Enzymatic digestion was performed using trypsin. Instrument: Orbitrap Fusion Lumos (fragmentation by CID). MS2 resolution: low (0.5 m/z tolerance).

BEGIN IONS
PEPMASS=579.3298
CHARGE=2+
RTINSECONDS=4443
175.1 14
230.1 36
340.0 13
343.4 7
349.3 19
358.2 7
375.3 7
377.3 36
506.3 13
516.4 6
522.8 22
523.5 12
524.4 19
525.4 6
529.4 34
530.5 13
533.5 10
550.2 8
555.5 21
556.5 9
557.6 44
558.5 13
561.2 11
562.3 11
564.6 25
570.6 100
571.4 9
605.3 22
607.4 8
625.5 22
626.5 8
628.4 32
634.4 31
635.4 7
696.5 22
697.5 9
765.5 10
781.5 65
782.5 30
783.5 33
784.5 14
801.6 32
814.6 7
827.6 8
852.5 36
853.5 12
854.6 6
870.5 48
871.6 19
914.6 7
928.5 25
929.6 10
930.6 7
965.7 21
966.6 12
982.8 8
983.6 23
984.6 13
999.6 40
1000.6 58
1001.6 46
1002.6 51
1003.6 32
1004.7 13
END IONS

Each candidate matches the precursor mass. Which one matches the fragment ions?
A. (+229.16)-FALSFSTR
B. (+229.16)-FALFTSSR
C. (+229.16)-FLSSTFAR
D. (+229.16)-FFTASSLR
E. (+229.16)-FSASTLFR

D, peptide (+229.16)-FFTASSLR. Matched b and y ions stand at 5 for A, 6 for B, 5 for C, 12 for D and 4 for E.

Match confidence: very strong, 99%
What each peak is:
175.1 y1
349.3 a1
358.2 y3-NH3
375.3 y3
377.3 b1
506.3 b2-H2O
516.4 y5-NH3
524.4 b2
525.4 b2 isotope
533.5 y5
570.6 prec-H2O²⁺
607.4 b3-H2O
625.5 b3
626.5 b3 isotope
634.4 y6
635.4 y6 isotope
696.5 b4
697.5 b4 isotope
765.5 b5-H2O
781.5 y7
782.5 y7 isotope
783.5 b5
784.5 b5 isotope
852.5 b6-H2O
853.5 b6-H2O isotope
870.5 b6
871.6 b6 isotope
965.7 b7-H2O
966.6 b7-H2O isotope
983.6 b7
984.6 b7 isotope